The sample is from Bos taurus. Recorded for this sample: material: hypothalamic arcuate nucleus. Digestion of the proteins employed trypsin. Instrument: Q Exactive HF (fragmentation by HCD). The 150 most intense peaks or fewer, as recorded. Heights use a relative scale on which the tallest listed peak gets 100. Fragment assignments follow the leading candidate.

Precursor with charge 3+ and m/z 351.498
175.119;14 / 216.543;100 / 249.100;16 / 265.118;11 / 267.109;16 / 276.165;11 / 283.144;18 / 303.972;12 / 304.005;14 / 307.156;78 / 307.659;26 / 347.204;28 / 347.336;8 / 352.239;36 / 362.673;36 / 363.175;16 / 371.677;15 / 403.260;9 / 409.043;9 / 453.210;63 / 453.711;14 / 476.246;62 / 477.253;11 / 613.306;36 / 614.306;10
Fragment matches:
y1	175.12
int. EH-H2O	249.10
int. EH	267.11
y2	276.17
a2	283.14
y5 2+	307.16
y5 2+ isotope	307.66
y3	347.20
y6-H2O 2+	362.67
y6-H2O 2+ isotope	363.18
y6 2+	371.68
y7 2+	453.21
y7 2+ isotope	453.71
y4	476.25
y4 isotope	477.25
y5	613.31
y5 isotope	614.31
Putative peptide: FYEHEATR, probability 99%
Modified residues: none | Elemental formula: C47H65N13O15 | Theoretical neutral mass: 1051.4723 Da | Bonds covered: 7 of 7 | From protein: Elongation factor 1-delta (eef1d, L7R4Y6) | Position in protein: 70-77 | Species: Bos taurus | Measured neutral mass: 1051.472 Da